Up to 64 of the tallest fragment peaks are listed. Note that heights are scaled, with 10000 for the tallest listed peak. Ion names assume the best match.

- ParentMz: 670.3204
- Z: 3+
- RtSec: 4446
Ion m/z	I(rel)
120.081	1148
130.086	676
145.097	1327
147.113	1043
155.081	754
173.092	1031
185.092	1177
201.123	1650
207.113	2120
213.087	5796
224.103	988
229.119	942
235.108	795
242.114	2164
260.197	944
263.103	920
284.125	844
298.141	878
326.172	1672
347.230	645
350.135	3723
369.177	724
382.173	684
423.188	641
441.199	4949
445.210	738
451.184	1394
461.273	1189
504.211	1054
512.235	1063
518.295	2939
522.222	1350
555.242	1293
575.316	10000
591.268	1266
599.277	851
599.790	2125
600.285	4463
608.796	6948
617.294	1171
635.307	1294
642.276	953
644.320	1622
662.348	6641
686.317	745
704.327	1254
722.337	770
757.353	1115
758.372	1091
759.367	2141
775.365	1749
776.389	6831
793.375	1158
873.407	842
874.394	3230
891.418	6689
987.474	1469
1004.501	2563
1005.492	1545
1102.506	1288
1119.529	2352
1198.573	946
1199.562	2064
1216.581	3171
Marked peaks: 147.113: y1 | 260.197: y2 | 347.230: y3 | 461.273: y5 | 518.295: y6 | 575.316: y7 | 662.348: y8 | 776.389: y9 | 891.418: y10 | 1004.501: y11 | 1119.529: y12 | 1216.581: y13 | 608.796: y13^2 | 644.320: y14^2 | 173.092: b2 | 522.222: b5 | 635.307: b6 | 722.337: b7 | 793.375: b8 | 130.086: y1-17 | 759.367: y9-17 | 873.407: y10-18 | 874.394: y10-17 | 987.474: y11-17 | 1102.506: y12-17 | 1198.573: y13-18 | 1199.562: y13-17 | 599.790: y13-18^2 | 600.285: y13-17^2 | 155.081: b2-18 | 242.114: b3-18 | 504.211: b5-18 | 617.294: b6-18 | 704.327: b7-18 | 775.365: b8-18 | 145.097: a2 | 185.092: int PD-28 | 201.123: int LS | 207.113: int SF-28 | 213.087: int PD | 229.119: int DL | 235.108: int SF | 263.103: int FD | 284.125: int APD | 326.172: int PDL | 350.135: int SFD | 441.199: int PDLD | 451.184: int TSFD | 555.242: int PDLDN | 642.276: int PDLDNS | 120.081: immonium F
Shortlist:
* ATSFDLSAPDLDNSGGGGSIK: near certain
Mods: none | Formula: C84H133N23O34 | Explained intensity: 90% | Cleavages seen: 16 of 20 | Precursor neutral mass: 2007.939 Da | Residues the ladder does not order: A1-T2, S3-D5

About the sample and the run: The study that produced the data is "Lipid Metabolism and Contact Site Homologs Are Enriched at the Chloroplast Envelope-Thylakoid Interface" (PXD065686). Source organism: Lathyrus oleraceus. The sample: material: chloroplast membrane fraction; extract: sucrose gradient membrane fraction, in-gel tryptic digest. The peptides come from proteins digested with trypsin. The spectra were recorded on Orbitrap Eclipse.